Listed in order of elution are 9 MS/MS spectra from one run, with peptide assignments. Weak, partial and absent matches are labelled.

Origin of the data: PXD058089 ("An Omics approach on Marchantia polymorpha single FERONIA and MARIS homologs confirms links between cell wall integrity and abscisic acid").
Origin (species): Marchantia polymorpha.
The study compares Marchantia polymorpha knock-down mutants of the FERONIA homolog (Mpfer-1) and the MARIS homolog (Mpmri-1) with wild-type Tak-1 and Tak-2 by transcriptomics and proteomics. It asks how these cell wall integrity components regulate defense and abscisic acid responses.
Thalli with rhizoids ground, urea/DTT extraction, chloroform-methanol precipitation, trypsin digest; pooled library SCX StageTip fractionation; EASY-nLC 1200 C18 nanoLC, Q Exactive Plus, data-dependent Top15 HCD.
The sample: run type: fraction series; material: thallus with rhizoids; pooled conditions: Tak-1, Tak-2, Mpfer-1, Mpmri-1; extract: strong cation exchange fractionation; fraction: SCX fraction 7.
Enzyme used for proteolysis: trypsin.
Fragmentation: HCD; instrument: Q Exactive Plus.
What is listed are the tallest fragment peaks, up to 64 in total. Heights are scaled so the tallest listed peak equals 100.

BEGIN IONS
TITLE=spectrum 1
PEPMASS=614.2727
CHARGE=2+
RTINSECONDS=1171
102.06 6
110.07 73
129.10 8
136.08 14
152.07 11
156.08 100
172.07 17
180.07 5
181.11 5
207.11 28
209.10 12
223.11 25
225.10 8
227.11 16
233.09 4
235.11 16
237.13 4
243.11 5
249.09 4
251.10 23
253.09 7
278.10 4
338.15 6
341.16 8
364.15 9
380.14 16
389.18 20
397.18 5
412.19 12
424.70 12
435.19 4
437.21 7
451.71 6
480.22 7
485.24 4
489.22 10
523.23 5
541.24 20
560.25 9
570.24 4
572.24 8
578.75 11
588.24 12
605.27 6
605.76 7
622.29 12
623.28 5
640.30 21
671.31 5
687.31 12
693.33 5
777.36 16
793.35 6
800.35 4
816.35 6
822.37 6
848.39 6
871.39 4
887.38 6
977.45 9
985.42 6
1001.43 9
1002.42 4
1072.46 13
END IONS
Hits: unidentified

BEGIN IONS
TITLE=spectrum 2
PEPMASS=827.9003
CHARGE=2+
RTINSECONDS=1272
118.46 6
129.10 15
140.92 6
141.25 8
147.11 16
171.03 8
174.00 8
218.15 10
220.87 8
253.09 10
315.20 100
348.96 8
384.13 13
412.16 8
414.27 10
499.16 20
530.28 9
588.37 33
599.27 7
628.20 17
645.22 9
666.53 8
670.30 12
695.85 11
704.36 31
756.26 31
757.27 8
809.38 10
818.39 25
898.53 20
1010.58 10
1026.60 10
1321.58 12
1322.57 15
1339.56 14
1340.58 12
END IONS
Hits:
1. MDHDEQPASTKVPAK picked at isotope +1 0.99
Modifications: none; Calculated monoisotopic mass: 1652.7828 Da; Share of listed intensity explained: 68%; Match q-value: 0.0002
Labelled peaks:
  315.20 y3
  756.26 b6
  704.36 y13^2+
  818.39 p-H2O^2+
  898.53 y9
  499.16 b4
  628.20 b5
  147.11 y1
  1322.57 b12-NH3
  129.10 y1-H2O
  384.13 b3
  1321.58 b12-H2O
  670.30 b12^2+
  695.85 y13-NH3^2+
  253.09 internal DH
  218.15 y2
  1026.60 y10
  414.27 y4

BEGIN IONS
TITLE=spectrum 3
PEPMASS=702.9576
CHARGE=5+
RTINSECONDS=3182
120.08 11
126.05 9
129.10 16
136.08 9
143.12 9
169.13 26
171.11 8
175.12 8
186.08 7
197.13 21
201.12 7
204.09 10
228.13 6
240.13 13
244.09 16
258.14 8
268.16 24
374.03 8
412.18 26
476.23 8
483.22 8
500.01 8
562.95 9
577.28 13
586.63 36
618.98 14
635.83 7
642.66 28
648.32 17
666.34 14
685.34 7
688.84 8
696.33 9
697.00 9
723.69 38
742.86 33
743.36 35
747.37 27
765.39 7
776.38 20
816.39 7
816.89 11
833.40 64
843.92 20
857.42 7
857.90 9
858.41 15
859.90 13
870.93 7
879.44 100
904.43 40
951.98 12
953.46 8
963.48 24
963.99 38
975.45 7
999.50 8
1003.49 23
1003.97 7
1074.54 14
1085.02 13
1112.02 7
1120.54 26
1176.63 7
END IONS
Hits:
1. VEKKDEQPVEGHPAAAAPAAGDAPVAVAGGAATAEEK picked at isotope +1 0.90
Modifications: none; Calculated monoisotopic mass: 3508.7434 Da; Share of listed intensity explained: 75%; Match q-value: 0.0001; Species: Marchantia polymorpha
Labelled peaks:
  879.44 b17^2+
  833.40 y9
  904.43 y10
  723.69 b22^3+
  963.99 b19^2+ isotope
  586.63 b17^3+
  642.66 b19^3+
  747.37 b23^3+
  169.13 internal PV-CO
  1120.54 b23^2+
  412.18 internal PAAGD
  963.48 b19^2+
  268.16 internal APV
  1003.49 y11
  197.13 internal PV
  776.38 y8
  843.92 b16^2+
  648.32 y6
  129.10 y1-H2O
  244.09 internal AGD
  666.34 b20^3+
  618.98 b18^3+
  1074.54 y12
  577.28 y5
  1085.02 b22^2+
  240.13 internal PAA
  562.95 b16^3+
  143.12 internal VA-CO
  688.84 b12^2+
  258.14 y2-H2O
  483.22 internal PAAGDA
  171.11 internal VA
  476.23 y4
  635.83 y14^2+
  685.34 b21^3+
  201.12 a2
  870.93 b17-NH3^2+
  1112.02 b23-NH3^2+
  228.13 internal VAG

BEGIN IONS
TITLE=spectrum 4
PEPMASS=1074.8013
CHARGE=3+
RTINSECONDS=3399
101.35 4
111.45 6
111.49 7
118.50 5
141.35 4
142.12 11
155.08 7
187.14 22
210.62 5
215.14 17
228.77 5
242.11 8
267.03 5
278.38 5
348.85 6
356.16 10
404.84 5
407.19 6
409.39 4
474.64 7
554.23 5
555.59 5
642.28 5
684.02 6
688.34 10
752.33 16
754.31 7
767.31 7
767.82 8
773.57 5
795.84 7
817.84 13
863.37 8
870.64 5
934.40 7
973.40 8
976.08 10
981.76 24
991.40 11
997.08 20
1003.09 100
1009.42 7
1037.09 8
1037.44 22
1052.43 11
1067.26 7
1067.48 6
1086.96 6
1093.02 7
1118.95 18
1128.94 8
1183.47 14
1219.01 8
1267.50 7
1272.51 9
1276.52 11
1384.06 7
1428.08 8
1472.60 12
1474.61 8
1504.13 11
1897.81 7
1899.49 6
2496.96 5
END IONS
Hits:
1. LTPGSNTNAEYGAGYGGHTTGYGNEPTM[+15.9949]MEK picked at isotope +1 0.75
2. LTPGSNTN[+0.9840]AEYGAGYGGHTTGYGNEPTM[+15.9949]MEK 0.10
The extra dalton could be deamidation or an isotope peak.
Labelled peaks (best match):
  1003.09 y29^3+
  1037.44 y20^2+
  187.14 a2
  1118.95 y21^2+
  215.14 b2
  752.33 y6
  1183.47 y22^2+
  1504.13 y29^2+
  1052.43 y9
  356.16 internal PGSN
  1272.51 y11
  242.11 internal PGS
  1219.01 y23^2+
  973.40 y18^2+
  863.37 y16^2+
  1474.61 y13
  1267.50 y24-NH3^2+
  407.19 y3
  1086.96 y21-CH4SO^2+
  554.23 y4

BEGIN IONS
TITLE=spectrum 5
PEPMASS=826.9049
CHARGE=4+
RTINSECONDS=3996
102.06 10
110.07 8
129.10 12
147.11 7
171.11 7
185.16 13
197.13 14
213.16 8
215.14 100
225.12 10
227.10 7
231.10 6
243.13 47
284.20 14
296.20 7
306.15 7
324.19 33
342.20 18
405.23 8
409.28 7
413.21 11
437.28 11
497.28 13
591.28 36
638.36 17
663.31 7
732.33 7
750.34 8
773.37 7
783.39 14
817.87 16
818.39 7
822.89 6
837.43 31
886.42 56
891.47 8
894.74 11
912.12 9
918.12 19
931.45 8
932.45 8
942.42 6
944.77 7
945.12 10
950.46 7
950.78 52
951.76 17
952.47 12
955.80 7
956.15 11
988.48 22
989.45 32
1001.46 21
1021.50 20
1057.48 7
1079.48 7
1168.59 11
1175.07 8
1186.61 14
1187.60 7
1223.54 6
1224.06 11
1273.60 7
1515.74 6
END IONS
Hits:
1. EIVLPAHVEESVTEPEAEKEVPSS[+79.9663]PKHEK 0.75
2. EIVLPAHVEESVTEPEAEKEVPS[+79.9663]SPKHEK 0.10
These differ only in where the modification sits.
Species: Marchantia polymorpha
Labelled peaks (best match):
  215.14 a2
  886.42 y15^2+
  950.78 y25^3+
  243.13 b2
  591.28 y15^3+
  324.19 b3-H2O
  989.45 y8
  837.43 y15-H3PO4^2+
  988.48 y26^3+
  1001.46 y17^2+
  1021.50 y27^3+
  342.20 b3
  638.36 y5
  197.13 internal VP
  1186.61 b11-H2O
  185.16 internal IV-CO
  129.10 y1-H2O
  952.47 y17-H3PO4^2+
  894.74 y23^3+
  413.21 y3
  437.28 b4-H2O
  225.12 b2-H2O
  102.06 a1
  891.47 y8-H3PO4
  213.16 internal IV
  405.23 internal PAHV
  110.07 imm H
  147.11 y1
  773.37 y13^2+
  663.31 internal PAHVEE
  227.10 internal EP
  306.15 internal PAH
  1223.54 y21^2+
  231.10 internal TE
  942.42 y16-NH3^2+

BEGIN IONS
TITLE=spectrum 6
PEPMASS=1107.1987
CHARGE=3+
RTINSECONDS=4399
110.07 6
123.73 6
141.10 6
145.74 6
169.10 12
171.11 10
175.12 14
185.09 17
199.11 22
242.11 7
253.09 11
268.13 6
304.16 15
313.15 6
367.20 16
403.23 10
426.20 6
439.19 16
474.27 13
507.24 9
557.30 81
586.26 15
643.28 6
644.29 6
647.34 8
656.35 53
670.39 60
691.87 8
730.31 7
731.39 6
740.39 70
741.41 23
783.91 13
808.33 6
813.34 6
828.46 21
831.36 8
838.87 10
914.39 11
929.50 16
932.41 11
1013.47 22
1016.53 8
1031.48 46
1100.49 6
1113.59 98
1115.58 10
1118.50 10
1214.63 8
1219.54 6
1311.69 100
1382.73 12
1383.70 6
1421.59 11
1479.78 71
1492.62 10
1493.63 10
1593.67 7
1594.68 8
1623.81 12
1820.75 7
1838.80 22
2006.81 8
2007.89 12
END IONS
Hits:
1. HDSVFGSTTVSTSDATTGSPAPTPSTSAPVAVER picked at isotope +2 0.99
Modifications: none; Calculated monoisotopic mass: 3316.5695 Da; Share of listed intensity explained: 88%; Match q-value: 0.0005
Labelled peaks:
  1311.69 y13
  1113.59 y11
  557.30 y11^2+
  1479.78 y15
  740.39 y15^2+
  670.39 y6
  656.35 y13^2+
  1031.48 b10
  199.11 internal PT
  1838.80 b19
  1013.47 b10-H2O
  828.46 y8
  185.09 internal SP
  439.19 b4
  929.50 y9
  367.20 internal PAPT
  586.26 b5
  304.16 y2
  175.12 y1
  783.91 y16^2+
  474.27 y4
  1382.73 y14
  169.10 internal PA
  1623.81 y17
  914.39 b9-H2O
  932.41 b9
  253.09 b2
  838.87 b17-H2O^2+
  403.23 y3
  171.11 internal VA
  1118.50 b11
  507.24 b10-H2O^2+
  1214.63 y12
  691.87 y14^2+
  647.34 y13-H2O^2+
  1016.53 y10
  831.36 b8
  242.11 internal GSP
  730.31 b7
  110.07 imm H
  1100.49 b11-H2O
  1219.54 b12
  141.10 internal PA-CO
  731.39 y15-H2O^2+
  644.29 b6 isotope
  813.34 b8-H2O
  643.28 b6
  313.15 internal GSPA

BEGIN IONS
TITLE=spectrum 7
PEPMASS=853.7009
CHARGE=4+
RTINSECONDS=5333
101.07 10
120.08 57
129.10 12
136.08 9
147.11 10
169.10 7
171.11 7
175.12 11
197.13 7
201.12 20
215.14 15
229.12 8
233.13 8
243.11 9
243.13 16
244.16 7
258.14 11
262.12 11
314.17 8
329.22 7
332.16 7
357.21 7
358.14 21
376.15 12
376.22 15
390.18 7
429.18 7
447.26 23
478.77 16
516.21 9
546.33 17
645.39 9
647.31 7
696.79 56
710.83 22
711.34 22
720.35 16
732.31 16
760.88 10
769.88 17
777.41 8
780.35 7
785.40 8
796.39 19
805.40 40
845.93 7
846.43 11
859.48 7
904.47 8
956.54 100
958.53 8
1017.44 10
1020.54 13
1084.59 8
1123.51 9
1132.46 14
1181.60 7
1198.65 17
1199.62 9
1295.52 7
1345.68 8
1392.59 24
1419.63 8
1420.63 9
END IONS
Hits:
1. EVM[+15.9949]ASPRPEQLQGVAVVSGLFNQPDVVVATQK picked at isotope +2 0.85
Modifications: oxidation on M3; Calculated monoisotopic mass: 3408.7711 Da; Share of listed intensity explained: 65%; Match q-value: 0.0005
Labelled peaks:
  956.54 y9
  120.08 imm F
  805.40 b15^2+
  447.26 y4
  711.34 b13-H2O^2+
  358.14 b3-H2O
  201.12 a2
  796.39 b15-H2O^2+
  769.88 b14^2+
  546.33 y5
  1198.65 y11
  720.35 b13^2+
  478.77 y9^2+
  376.22 y3
  376.15 b3
  129.10 y1-H2O
  262.12 internal FN
  846.43 b16-NH3^2+
  258.14 y2-NH3
  760.88 b14-H2O^2+
  147.11 y1
  101.07 imm Q
  645.39 y6
  1123.51 b10-H2O
  243.11 internal NQ
  516.21 b5-H2O
  314.17 internal DVV
  229.12 b2
  904.47 b17^2+
  1084.59 y10
  429.18 b4-H2O
  357.21 internal AVVS
  171.11 internal VA
  859.48 y8
  390.18 internal FNQ
  845.93 b16-H2O^2+
  1181.60 y11-NH3

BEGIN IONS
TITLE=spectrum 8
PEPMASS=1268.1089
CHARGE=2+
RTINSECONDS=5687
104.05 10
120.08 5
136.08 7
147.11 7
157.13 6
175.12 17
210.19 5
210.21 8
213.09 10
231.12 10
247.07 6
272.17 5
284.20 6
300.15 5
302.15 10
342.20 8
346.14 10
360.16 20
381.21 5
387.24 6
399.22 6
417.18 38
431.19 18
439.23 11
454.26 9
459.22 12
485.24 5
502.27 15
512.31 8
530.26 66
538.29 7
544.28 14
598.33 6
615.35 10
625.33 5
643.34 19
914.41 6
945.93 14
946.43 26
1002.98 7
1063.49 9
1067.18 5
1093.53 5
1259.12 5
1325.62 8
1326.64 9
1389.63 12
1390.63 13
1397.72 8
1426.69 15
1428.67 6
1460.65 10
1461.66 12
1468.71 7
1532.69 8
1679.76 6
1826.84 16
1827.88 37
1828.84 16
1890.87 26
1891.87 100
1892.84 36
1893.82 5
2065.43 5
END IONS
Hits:
1. LDMVAIPDFAAGAM[+15.9949]EN[+0.9840]YGLVTYR picked at isotope +1 0.90
Modifications: oxidation on M14 and deamidation on N16; Calculated monoisotopic mass: 2533.1869 Da; Share of listed intensity explained: 58%; Species: Marchantia polymorpha
Labelled peaks:
  1891.87 y17
  530.26 b5
  417.18 internal DMVA
  946.43 y17^2+
  360.16 b3
  643.34 b6
  431.19 internal PDFA
  175.12 y1
  502.27 a5
  1390.63 y12
  459.22 b4
  1461.66 y13
  439.23 y3
  213.09 internal PD
  615.35 a6
  302.15 internal MVA
  104.05 imm M
  346.14 internal DMV
  231.12 internal MV
  1532.69 y14
  1468.71 y14-CH4SO
  538.29 y4
  136.08 imm Y
  1002.98 y18^2+
  284.20 internal VAI
  1679.76 y15
  247.07 internal DM
  120.08 imm F
  625.33 b6-H2O

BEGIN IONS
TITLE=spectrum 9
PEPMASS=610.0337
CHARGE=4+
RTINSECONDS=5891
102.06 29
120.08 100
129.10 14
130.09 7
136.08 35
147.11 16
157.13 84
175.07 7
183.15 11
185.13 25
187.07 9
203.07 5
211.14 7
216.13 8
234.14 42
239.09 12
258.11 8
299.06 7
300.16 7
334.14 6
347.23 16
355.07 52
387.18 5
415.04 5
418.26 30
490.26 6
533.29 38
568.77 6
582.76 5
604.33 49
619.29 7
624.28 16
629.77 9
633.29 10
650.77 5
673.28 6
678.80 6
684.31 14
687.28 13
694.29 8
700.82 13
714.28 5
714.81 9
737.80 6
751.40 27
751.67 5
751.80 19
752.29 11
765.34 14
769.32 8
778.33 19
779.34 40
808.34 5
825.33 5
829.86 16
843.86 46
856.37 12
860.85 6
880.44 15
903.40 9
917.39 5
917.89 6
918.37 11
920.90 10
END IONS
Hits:
1. ALDSPLEGVPFTYEEFADALSK with a calcium ion in place of two protons (+37.947 Da) (unlocalised) 0.90
Labelled peaks:
  120.08 imm F
  157.13 a2
  604.33 y6
  234.14 y2
  533.29 y5
  136.08 imm Y
  418.26 y4
  102.06 imm E
  751.40 y7
  185.13 b2
  778.33 y13^2+
  147.11 y1
  347.23 y3
  880.44 y8
  129.10 y1-H2O
  856.37 y15^2+
  183.15 internal PL-CO
  920.90 y16^2+
  187.07 internal EG
  769.32 y13-H2O^2+
  258.11 internal ADA
  216.13 y2-H2O
  300.16 b3
  211.14 internal PL
  130.09 y1-NH3
  175.07 internal DS-CO
  334.14 internal FAD
  203.07 internal DS
  387.18 b4